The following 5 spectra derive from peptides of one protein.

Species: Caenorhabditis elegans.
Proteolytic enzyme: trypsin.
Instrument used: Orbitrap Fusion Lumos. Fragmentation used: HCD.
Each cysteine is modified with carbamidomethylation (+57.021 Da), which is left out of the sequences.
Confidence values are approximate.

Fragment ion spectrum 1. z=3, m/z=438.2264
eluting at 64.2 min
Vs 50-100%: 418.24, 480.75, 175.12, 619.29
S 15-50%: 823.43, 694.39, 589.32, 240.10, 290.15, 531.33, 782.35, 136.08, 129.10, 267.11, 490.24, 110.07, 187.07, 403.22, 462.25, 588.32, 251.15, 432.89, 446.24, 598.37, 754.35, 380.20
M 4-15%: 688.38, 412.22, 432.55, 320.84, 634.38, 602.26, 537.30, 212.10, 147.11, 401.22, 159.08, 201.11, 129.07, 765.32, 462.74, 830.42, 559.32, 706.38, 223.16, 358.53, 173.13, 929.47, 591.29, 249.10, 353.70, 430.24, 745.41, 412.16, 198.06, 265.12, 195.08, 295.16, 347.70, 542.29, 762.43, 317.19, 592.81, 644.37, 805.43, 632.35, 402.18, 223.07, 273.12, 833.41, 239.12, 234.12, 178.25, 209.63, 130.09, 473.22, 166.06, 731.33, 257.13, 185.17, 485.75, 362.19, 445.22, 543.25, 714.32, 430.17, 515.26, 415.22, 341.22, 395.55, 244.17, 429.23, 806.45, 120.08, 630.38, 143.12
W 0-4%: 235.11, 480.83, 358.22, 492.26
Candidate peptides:
1. (-17.03)-QQLHEYIKDR | 0.99
What each peak is: 110.07 = H immonium; 136.08 = Y immonium; 175.12 = y1; 201.11 = y3-NH3^2; 209.63 = y3^2; 212.10 = a2; 223.07 = b2-NH3; 223.16 = LH-CO internal; 239.12 = HE-CO internal; 240.10 = b2; 249.10 = HE-H2O internal; 251.15 = LH internal; 267.11 = HE internal; 273.12 = y2-NH3; 290.15 = y2; 320.84 = y7^3; 347.70 = y5^2; 358.53 = y8^3; 362.19 = LHE-H2O internal; 380.20 = LHE internal; 401.22 = y3-NH3; 403.22 = y6-H2O^2; 412.16 = HEY-H2O internal; 412.22 = y6^2; 418.24 = y3; 430.17 = HEY internal; 432.55 = precursor-NH3^3; 432.89 = precursor-NH3^3 M+1; 462.25 = a4; 473.22 = b4-NH3; 480.75 = y7^2; 490.24 = b4; 531.33 = y4; 537.30 = y8^2; 591.29 = a5; 592.81 = y9-NH3^2; 602.26 = b5-NH3; 619.29 = b5; 694.39 = y5; 765.32 = b6-NH3; 782.35 = b6; 805.43 = y6-H2O; 823.43 = y6

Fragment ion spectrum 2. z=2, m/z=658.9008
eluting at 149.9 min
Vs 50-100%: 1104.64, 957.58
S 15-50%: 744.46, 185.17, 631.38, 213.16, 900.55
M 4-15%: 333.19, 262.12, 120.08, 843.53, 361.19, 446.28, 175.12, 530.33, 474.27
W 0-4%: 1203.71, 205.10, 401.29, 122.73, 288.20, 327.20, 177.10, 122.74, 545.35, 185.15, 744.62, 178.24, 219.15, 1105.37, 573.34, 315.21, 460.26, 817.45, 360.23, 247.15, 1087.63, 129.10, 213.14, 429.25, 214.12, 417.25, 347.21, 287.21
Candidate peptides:
1. LVFGGVITEILR | 0.99
What each peak is: 120.08 = F immonium; 175.12 = y1; 177.10 = FG-CO internal; 185.17 = a2; 205.10 = FG internal; 213.16 = b2; 214.12 = GGV internal; 219.15 = VF-CO internal; 247.15 = VF internal; 262.12 = FGG internal; 288.20 = y2; 327.20 = GGVI internal; 360.23 = b3; 361.19 = VFGG internal; 401.29 = y3; 417.25 = b4; 446.28 = a5; 474.27 = b5; 530.33 = y4; 545.35 = a6; 573.34 = b6; 631.38 = y5; 744.46 = y6; 843.53 = y7; 900.55 = y8; 957.58 = y9; 1104.64 = y10; 1203.71 = y11

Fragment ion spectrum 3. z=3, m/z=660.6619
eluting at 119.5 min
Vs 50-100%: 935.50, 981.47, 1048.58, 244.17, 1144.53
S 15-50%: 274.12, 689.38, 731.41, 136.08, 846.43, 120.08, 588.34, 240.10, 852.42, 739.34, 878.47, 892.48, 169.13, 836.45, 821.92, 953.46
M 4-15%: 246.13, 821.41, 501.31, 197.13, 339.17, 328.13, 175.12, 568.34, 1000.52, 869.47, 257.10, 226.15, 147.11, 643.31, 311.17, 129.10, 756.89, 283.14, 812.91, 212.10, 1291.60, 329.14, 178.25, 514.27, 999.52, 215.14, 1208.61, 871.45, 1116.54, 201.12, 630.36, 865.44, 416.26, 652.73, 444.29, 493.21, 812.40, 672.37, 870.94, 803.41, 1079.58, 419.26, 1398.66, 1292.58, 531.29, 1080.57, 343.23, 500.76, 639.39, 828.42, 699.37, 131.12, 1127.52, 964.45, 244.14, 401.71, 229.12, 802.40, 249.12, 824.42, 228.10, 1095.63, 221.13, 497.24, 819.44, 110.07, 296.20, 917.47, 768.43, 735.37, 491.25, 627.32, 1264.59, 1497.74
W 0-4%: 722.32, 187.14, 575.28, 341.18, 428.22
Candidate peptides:
1. (-17.03)-QQVEDRLEYFTSGTVPK | 0.99
What each peak is: 120.08 = F immonium; 129.10 = y1-H2O; 136.08 = Y immonium; 147.11 = y1; 169.13 = VP-CO internal; 197.13 = VP internal; 201.12 = TV internal; 212.10 = a2; 221.13 = FT-CO internal; 226.15 = y2-H2O; 229.12 = VE internal; 240.10 = b2; 244.17 = y2; 249.12 = FT internal; 311.17 = a3; 339.17 = b3; 343.23 = y3; 491.25 = y9-H2O^2; 501.31 = y5; 514.27 = EDRL internal; 588.34 = y6; 689.38 = y7; 699.37 = y12^2; 739.34 = b6; 756.89 = y13^2; 812.40 = y14-H2O^2; 812.91 = y14-H2O^2 M+1; 821.41 = y14^2; 821.92 = y14^2 M+1; 824.42 = a7; 836.45 = y8; 852.42 = b7; 870.94 = y15^2; 871.45 = y15^2 M+1; 964.45 = b8-NH3; 981.47 = b8; 999.52 = y9; 1144.53 = b9; 1291.60 = b10

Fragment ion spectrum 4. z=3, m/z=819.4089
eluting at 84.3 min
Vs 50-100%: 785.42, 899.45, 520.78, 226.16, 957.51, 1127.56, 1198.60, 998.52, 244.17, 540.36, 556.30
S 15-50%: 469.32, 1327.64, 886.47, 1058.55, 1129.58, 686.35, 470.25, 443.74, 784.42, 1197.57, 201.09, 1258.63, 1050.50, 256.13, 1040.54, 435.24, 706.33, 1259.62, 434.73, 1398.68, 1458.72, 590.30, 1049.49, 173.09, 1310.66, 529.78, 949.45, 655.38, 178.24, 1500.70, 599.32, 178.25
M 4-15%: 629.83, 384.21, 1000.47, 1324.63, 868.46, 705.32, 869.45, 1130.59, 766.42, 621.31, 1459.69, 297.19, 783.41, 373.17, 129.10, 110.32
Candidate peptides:
1. RLAEESVTATAEAEVDEDAPKPK | 0.99
What each peak is: 129.10 = y1-H2O; 173.09 = TA internal; 201.09 = AE internal; 226.16 = y2-H2O; 244.17 = y2; 297.19 = APK internal; 384.21 = b7-H2O^2; 434.73 = b8-H2O^2; 435.24 = b8-H2O^2 M+1; 443.74 = b8^2; 469.32 = y4; 470.25 = b9-H2O^2; 520.78 = b10-H2O^2; 529.78 = b10^2; 540.36 = y5; 556.30 = b11-H2O^2; 599.32 = b5; 621.31 = b12-NH3^2; 629.83 = b12^2; 655.38 = y6; 686.35 = b6; 766.42 = y7-H2O; 784.42 = y7; 785.42 = b7; 868.46 = b8-H2O; 869.45 = b8-NH3; 886.47 = b8; 899.45 = y8; 957.51 = b9; 998.52 = y9; 1040.54 = b10-H2O; 1049.49 = y20-H2O^2; 1058.55 = b10; 1127.56 = y10; 1129.58 = b11; 1198.60 = y11; 1258.63 = b12; 1327.64 = y12; 1398.68 = y13; 1458.72 = b14

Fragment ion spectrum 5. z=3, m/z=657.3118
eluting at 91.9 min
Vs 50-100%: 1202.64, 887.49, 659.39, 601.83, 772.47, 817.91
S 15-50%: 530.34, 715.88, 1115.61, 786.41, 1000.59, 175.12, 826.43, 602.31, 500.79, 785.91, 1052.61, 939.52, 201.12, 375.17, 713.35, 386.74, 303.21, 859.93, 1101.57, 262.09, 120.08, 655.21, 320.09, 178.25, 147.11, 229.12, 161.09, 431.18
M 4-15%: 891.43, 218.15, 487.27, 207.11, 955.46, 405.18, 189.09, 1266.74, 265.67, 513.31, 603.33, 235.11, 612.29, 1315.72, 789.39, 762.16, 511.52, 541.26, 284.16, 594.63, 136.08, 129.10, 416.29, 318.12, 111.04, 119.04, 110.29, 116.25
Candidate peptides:
1. TSM(+15.99)GM(+15.99)DISDLDLENIKR | 0.99
What each peak is: 161.09 = a2; 175.12 = y1; 189.09 = b2; 201.12 = IS internal; 229.12 = DI internal; 265.67 = y4^2; 303.21 = y2; 318.12 = b3-H2O; 320.09 = GM(+15.99)D internal; 386.74 = y6^2; 416.29 = y3; 431.18 = DISD internal; 500.79 = y8^2; 513.31 = y4-NH3; 530.34 = y4; 601.83 = y10^2; 655.21 = b6; 659.39 = y5; 715.88 = y12^2; 772.47 = y6; 785.91 = y14-CH4SO^2; 786.41 = y14-CH4SO^2 M+1; 789.39 = y13^2; 817.91 = y14^2; 887.49 = y7; 891.43 = y15^2; 1000.59 = y8; 1115.61 = y9; 1202.64 = y10; 1315.72 = y11

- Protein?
  Nucleolar protein 56 (nol-56, Q21276).

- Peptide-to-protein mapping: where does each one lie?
  LVFGGVITEILR (115-126), TSMGMDISDLDLENIKR (256-272), QQLHEYIKDR (285-294), QQVEDRLEYFTSGTVPK (405-421), RLAEESVTATAEAEVDEDAPKPK (454-476).

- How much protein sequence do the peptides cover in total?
  16%, that is 79 of 486 residues.